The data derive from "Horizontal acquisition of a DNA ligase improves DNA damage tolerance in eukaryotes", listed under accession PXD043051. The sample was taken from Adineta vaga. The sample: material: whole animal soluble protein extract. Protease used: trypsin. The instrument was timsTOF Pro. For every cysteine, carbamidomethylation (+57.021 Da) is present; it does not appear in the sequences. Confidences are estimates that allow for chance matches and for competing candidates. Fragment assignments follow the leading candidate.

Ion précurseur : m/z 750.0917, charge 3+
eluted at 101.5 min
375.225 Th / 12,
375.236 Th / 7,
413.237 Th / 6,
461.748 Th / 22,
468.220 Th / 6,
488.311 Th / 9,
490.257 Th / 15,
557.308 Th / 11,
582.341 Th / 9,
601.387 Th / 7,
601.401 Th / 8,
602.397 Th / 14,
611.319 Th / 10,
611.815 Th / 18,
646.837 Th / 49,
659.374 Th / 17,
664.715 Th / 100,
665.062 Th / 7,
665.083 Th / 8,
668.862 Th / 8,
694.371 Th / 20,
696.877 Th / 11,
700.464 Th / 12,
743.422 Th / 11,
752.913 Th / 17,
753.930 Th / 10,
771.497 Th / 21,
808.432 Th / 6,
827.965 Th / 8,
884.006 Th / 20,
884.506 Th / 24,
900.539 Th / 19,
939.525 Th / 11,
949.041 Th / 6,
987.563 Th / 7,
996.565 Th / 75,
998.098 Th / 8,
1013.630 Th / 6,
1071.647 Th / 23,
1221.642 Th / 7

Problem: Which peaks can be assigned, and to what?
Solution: 375.225 = y3, 413.237 = int(IEAV), 488.311 = y4, 557.308 = int(PQLFA), 601.387 = y5, 664.715 = y18^3+, 694.371 = int(PQLFAH), 700.464 = y6, 753.930 = y14^2+, 771.497 = y7, 884.006 = y16^2+, 884.506 = y16^2+ 13C, 900.539 = y8, 939.525 = y17-17^2+, 987.563 = y18-18^2+, 996.565 = y18^2+, 1013.630 = y9

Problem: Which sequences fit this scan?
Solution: [Acetyl]-TLPQLFAHIDGIEAVLILDK (0.99)